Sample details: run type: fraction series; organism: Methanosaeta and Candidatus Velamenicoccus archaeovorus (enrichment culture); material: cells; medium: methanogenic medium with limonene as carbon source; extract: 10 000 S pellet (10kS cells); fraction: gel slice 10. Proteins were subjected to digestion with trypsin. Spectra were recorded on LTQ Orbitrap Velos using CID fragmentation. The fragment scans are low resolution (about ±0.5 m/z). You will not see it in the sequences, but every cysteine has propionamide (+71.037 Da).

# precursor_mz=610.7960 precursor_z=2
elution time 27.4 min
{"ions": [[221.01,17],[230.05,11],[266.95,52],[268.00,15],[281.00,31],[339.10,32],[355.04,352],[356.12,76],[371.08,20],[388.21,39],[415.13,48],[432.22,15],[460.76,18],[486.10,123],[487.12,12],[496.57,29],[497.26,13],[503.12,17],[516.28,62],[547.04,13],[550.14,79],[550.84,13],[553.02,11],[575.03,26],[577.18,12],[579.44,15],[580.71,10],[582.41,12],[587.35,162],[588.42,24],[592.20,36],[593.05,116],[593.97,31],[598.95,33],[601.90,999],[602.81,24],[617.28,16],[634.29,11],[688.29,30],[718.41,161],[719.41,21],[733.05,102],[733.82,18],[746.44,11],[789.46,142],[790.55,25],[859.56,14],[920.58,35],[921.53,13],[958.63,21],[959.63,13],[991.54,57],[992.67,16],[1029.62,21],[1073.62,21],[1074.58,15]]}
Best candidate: QTAMAMAQNVR
Reliability: very strong
Modified residues: none; Molecular formula: C48H85N17O16S2; Theoretical neutral mass: 1219.5802 Da; Error: -2.2 ppm; Share of listed intensity explained: 60%; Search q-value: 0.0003; Measured neutral mass: 1219.577 Da; Order taken from the database: Q1-T2, N9-R11
Marked peaks: 388.21 y3+ | 415.13 b4-NH3+ | 486.10 b5-NH3+ | 487.12 b5-NH3+ M+1 | 516.28 y4+ | 587.35 y5+ | 588.42 y5+ M+1 | 601.90 p-H2O++ | 634.29 b6+ | 688.29 b7-NH3+ | 718.41 y6+ | 719.41 y6+ M+1 | 789.46 y7+ | 790.55 y7+ M+1 | 920.58 y8+ | 921.53 y8+ M+1 | 991.54 y9+ | 992.67 y9+ M+1 | 1029.62 b10-NH3+